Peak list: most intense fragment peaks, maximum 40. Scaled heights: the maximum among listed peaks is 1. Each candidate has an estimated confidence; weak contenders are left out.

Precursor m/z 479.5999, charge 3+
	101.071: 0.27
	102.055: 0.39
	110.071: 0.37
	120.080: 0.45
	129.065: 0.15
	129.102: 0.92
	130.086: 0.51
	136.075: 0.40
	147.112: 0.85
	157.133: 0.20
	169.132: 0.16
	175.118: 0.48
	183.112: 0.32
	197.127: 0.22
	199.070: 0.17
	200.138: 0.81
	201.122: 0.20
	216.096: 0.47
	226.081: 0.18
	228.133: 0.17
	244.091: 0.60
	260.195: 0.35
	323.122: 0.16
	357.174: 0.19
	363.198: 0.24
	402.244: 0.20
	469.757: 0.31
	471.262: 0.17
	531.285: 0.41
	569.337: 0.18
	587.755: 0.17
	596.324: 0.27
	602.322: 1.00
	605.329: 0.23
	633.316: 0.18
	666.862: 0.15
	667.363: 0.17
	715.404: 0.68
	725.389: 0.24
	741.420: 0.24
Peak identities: 147.112 y_1 | 260.195 y_2 | 605.329 y_10(2+) | 228.133 b_2 | 357.174 b_3 | 129.102 y_1-H2O | 130.086 y_1-NH3 | 596.324 y_10-H2O(2+) | 200.138 a_2 | 101.071 immonium Q | 102.055 immonium E | 110.071 immonium H
ID: NLEQANHKLEIK
Confidence in the match: high, 90%
Modifications: none | Theoretical neutral mass: 1435.7783 Da | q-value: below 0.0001 | Protein: Keratin 18a, tandem duplicate 1 (LOC115585319, A0A671U6B7) | Location: 101-112 | Protein's organism: Sparus aurata | Order not shown by the fragments: N1-L2, Q4-E10
Probable co-eluting peptide: NEIAELNR [z=2] - 175.118 y_1 | 244.091 b_2 | 402.244 y_3 | 531.285 y_4 | 602.322 y_5 | 715.404 y_6

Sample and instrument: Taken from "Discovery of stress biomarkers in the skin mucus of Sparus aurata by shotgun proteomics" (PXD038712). The material is from Sparus aurata. Recorded for this sample: material: skin mucus; treatment: hypoxia. Protease used: trypsin. Note that the instrument was Q Exactive.